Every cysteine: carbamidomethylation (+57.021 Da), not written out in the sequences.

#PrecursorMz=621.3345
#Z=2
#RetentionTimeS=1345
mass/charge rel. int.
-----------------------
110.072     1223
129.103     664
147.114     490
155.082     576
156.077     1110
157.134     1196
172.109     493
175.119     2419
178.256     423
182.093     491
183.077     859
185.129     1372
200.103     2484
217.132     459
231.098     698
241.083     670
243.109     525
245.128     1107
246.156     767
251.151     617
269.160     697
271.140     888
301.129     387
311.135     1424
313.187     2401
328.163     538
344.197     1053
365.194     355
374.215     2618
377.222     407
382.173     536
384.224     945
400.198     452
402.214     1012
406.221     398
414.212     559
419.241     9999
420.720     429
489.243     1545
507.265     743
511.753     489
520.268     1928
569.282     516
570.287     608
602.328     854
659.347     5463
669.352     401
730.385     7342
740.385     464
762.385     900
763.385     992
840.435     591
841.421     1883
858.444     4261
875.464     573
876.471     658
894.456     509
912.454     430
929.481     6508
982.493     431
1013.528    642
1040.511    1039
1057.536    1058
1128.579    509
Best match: LAQAQAGLDQAR
ID confidence: 0.99
Not ruled out: nothing close
PTMs: none | Formula: C51H88N18O18 | Calculated mass: 1240.6524 Da | Explained intensity: 59% | Bond coverage: 11 of 11 | Precursor neutral mass: 1240.654 Da | Residues the ladder does not order: none
Ion assignments: 175.12 (y1), 246.16 (y2), 374.22 (y3), 489.24 (y4), 602.33 (y5), 659.35 (y6), 730.39 (y7), 858.44 (y8), 929.48 (y9), 1057.54 (y10), 1128.58 (y11), 185.13 (b2), 313.19 (b3), 384.22 (b4), 840.44 (y8-H2O), 841.42 (y8-NH3), 420.72 (y8-H2O^2), 912.45 (y9-NH3), 1040.51 (y10-NH3), 520.27 (y10-H2O^2), 157.13 (a2), 172.11 (int(AQ-CO)), 200.10 (int(AQ)), 271.14 (int(AQA)), 328.16 (int(QAQ))

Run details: The sample originates from Moorella thermoacetica ATCC 39073. The sample: strain: ATCC 39073. The protease used was trypsin. The spectra come from Orbitrap Fusion Lumos, and fragmentation was by HCD.